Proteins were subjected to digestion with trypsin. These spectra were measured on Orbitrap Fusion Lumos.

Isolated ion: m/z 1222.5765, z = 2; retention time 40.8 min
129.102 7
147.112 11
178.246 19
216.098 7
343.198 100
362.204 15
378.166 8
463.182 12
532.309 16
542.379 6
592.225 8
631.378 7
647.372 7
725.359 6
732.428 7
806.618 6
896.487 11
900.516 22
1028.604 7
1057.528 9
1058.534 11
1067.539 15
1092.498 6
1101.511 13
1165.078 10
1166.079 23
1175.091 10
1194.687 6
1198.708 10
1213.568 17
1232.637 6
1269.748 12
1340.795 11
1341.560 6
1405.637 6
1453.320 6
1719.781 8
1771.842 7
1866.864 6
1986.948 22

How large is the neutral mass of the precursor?
Neutral mass = 2 × (m/z − 1.00728) = 2443.138 Da.

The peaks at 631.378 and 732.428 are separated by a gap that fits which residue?
A residue mass of 101.048, that of threonine (T), matches the observed gap of 101.050.

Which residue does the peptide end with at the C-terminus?
K, lysine.

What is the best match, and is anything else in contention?
1) EIPTHFQEDDEEIETVGINTK (prob. 0.99)

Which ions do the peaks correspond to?
y1 = 147.112 | y3 = 362.204 | y5 = 532.309 | y6 = 631.378 | y7 = 732.428 | y11 = 1232.637 | y15 = 1719.781 | y16 = 1866.864 | y19^2 = 1101.511 | b6 = 725.359 | b11 = 1341.560 | y1-H2O = 129.102 | y19-H2O^2 = 1092.498 | parent-H2O^2 = 1213.568

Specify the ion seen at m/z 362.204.
The ion observed at m/z 362.204 is y3. It represents the last 3 residues (NTK), charge 1+.

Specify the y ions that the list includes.
y1, y3, y5, y6, y7, y11, y15, y16 and y19.

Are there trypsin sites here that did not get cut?
None were missed.

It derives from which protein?
Gliding motility protein GldL (gldL, A0A1P8JJC8), residues 83 to 103 (shared; other genes: 6).